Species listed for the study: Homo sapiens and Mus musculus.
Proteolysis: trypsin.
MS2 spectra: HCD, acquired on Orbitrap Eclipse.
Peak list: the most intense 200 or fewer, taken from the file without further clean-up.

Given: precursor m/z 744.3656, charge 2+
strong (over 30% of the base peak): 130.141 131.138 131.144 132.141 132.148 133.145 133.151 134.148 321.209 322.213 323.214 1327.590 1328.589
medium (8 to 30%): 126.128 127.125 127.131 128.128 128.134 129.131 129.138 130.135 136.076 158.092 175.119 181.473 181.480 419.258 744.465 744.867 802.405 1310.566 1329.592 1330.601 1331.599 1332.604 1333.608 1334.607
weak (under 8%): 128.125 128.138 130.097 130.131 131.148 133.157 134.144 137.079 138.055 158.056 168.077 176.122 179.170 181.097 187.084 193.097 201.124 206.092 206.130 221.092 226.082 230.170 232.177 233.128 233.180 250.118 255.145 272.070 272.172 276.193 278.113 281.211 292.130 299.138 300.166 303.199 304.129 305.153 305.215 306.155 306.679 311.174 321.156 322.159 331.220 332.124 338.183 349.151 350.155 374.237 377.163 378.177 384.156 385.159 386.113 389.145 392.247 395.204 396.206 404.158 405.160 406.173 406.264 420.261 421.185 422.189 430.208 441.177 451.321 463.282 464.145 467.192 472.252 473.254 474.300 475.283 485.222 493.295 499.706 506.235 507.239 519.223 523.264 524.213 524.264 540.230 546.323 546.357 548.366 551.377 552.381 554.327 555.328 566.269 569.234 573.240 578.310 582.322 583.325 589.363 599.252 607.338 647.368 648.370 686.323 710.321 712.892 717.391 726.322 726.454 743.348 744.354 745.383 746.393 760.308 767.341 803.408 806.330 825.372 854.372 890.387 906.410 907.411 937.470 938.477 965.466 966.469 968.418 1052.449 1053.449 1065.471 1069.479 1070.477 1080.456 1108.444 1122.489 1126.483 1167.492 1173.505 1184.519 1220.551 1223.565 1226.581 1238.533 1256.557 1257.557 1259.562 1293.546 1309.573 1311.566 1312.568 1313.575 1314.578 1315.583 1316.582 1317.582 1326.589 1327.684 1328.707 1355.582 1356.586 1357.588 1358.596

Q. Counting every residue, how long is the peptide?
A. Length: 9 residues.

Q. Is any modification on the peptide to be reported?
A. Yes, specifically a TMTpro tag on the N-terminus.

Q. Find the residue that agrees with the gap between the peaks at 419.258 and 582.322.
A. Spacing 163.064 -> tyrosine (Y), residue mass 163.063.

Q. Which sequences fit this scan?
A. [TMTpro]-NYYGYQGYR
Posterior probability: 99%

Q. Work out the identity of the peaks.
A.
- reporter ion, 126.128
- reporter ion, 127.125
- reporter ion, 127.131
- reporter ion, 128.125
- reporter ion, 128.128
- reporter ion, 128.134
- reporter ion, 128.138
- reporter ion, 129.131
- reporter ion, 129.138
- reporter ion, 130.131
- reporter ion, 130.135
- reporter ion, 130.141
- reporter ion, 131.138
- reporter ion, 131.144
- reporter ion, 131.148
- reporter ion, 132.141
- reporter ion, 132.148
- reporter ion, 133.145
- reporter ion, 133.151
- reporter ion, 133.157
- reporter ion, 134.144
- reporter ion, 134.148
- imm(Y), 136.076
- imm(Y) isotope, 137.079
- y1-NH3, 158.092
- y1, 175.119
- y1 isotope, 176.122
- whole tag, 305.215
- y2-NH3, 321.156
- y2, 338.183
- int(GYQ), 349.151
- int(GYQ) isotope, 350.155
- y3-NH3, 378.177
- int(YYG), 384.156
- int(YYG) isotope, 385.159
- y3, 395.204
- y3 isotope, 396.206
- int(GYQG), 406.173
- b1, 419.258
- b1 isotope, 420.261
- y4-NH3, 506.235
- y4, 523.264
- y4 isotope, 524.264
- a2, 554.327
- a2 isotope, 555.328
- b2, 582.322
- b2 isotope, 583.325
- y5, 686.323
- a3, 717.391
- y6-NH3, 726.322
- b4, 802.405
- b4 isotope, 803.408
- y7, 906.410
- y7 isotope, 907.411
- a5, 937.470
- b5, 965.466
- y8-NH3, 1052.449
- y8-NH3 isotope, 1053.449
- y8, 1069.479

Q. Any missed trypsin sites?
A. No.

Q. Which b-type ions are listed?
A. b1, b2, b4 and b5.

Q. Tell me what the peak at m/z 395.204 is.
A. m/z: 395.204 | Ion: y3 | Description: the last 3 residues (GYR), charge 1+